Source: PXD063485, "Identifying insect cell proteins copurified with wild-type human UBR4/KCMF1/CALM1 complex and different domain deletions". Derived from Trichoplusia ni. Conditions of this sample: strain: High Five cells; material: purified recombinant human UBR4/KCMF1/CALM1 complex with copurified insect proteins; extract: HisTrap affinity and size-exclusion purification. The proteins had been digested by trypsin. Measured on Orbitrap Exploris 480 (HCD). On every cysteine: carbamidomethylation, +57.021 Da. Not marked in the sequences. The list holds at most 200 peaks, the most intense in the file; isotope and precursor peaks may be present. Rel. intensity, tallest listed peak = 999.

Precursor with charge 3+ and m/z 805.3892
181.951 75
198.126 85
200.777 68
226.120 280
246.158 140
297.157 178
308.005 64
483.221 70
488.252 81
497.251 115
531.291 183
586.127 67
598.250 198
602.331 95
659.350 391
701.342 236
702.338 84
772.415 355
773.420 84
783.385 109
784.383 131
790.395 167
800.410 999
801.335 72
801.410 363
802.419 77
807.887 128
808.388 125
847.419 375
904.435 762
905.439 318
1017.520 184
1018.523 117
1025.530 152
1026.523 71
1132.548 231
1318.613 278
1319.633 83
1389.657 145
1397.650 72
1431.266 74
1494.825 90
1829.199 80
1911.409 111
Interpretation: QRPDGFVPQAGEDLGGMGAGVEAR
Confidence: 0.99
Precursor mass error: +0.5 ppm; Explained intensity: 88%; Bonds covered: 14 of 23; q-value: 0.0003; Species: Trichoplusia ni; Measured neutral mass: 2413.146 Da; Peptide ends: one end was not made by the enzyme; Order taken from the database: Q1-D4, G5-F6, P8-Q9, G11-E12, G20-E22, A23-R24
Peak annotations:
198.126,internal PQ-28
226.120,internal PQ
246.158,y2
297.157,internal PQA
483.221,internal PQAGE
497.251,b4
531.291,y5
598.250,internal PQAGED
602.331,y6
659.350,y7
701.342,b6
772.415,a7
773.420,a7+i
783.385,b7-17
784.383,b15(2+)
790.395,y8
800.410,b7
801.410,b7+i
802.419,b7+2i
807.887,y17(2+)
808.388,y17(2+)+i
847.419,y9
904.435,y10
905.439,y10+i
1017.520,y11
1018.523,y11+i
1025.530,b9
1132.548,y12
1318.613,y14
1389.657,y15
1397.650,b13